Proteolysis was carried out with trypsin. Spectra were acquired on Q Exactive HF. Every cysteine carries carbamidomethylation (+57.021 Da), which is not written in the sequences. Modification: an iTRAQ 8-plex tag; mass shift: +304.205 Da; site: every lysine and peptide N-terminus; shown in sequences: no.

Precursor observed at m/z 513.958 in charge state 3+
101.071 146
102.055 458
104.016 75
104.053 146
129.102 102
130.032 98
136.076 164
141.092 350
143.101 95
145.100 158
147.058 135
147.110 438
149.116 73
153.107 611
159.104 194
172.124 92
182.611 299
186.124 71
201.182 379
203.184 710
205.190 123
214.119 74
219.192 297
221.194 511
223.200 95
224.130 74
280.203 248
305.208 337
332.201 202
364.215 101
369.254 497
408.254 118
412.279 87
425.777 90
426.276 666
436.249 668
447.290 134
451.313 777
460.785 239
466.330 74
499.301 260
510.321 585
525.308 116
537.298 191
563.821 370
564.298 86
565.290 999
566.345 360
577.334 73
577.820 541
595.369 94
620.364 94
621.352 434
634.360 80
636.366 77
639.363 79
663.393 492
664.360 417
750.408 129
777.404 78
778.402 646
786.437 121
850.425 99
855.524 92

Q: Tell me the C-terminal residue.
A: Lysine (K)

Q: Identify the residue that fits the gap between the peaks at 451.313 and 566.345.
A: The gap comes to 115.032. The residue that fits is aspartate (D), residue mass 115.027.

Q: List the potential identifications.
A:
1) MEVNVPDK | near certain

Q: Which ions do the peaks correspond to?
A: b2 (565.29), y1 (451.31), b1 (436.25), b4 (778.40), y3 (663.39), immonium E (102.06), b3 (664.36), y2 (566.35), tag ion (305.21), y3^2+ (332.20), a2 (537.30), immonium M (104.05), a4 (750.41), a1 (408.25), a3 (636.37)

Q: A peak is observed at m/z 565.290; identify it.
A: The peak at m/z 565.290 is assigned to b2, which represents the first 2 residues (ME), charge 1+.

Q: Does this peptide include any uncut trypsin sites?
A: None were missed.

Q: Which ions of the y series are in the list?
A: y1, y2 and y3.

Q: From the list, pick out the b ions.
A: b1, b2, b3 and b4.